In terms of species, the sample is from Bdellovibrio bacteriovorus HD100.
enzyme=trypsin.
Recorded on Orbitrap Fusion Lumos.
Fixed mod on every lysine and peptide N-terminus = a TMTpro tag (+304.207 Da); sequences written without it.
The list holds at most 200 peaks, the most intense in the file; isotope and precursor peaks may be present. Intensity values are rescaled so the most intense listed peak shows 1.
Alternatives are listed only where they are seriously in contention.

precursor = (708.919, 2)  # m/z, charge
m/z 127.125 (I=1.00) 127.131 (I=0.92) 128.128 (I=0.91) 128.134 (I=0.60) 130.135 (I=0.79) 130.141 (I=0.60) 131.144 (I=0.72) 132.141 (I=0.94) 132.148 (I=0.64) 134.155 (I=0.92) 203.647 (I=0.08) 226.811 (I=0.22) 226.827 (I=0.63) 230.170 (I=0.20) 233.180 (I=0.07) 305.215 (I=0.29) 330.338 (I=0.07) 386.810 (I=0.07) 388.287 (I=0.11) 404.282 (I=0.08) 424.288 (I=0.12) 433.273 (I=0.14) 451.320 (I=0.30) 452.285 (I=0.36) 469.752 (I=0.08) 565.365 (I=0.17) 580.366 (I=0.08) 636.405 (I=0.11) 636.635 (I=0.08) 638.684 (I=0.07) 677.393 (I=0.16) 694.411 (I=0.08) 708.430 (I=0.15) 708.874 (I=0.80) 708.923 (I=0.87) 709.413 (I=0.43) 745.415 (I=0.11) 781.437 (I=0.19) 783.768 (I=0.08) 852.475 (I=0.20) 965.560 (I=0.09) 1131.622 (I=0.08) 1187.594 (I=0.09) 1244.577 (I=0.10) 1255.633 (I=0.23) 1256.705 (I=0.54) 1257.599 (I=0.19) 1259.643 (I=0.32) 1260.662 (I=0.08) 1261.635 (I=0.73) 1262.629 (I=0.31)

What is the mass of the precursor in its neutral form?
1415.823 Da, where the mass equals 2 times (m/z − 1.00728).

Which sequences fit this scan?
FIASNEK, probability 99%

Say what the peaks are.
ion	m/z
reporter ion	127.125
reporter ion	127.131
reporter ion	128.128
reporter ion	128.134
reporter ion	130.135
reporter ion	130.141
reporter ion	131.144
reporter ion	132.141
reporter ion	132.148
reporter ion	134.155
cleaved tag	305.215
a1	424.288
y1	451.320
b1	452.285
b2	565.365
y2	580.366
b3	636.405
y3	694.411
p(2+)	708.923
y4	781.437
y5	852.475
y6	965.560

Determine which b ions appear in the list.
b1, b2 and b3.

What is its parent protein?
Cell wall surface anchor family protein (Bd2133, Q6ML84), residues 724 to 730.

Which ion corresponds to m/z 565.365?
m/z 565.365: b2, the first 2 residues (FI), charge 1+.

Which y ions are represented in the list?
y1, y2, y3, y4, y5 and y6.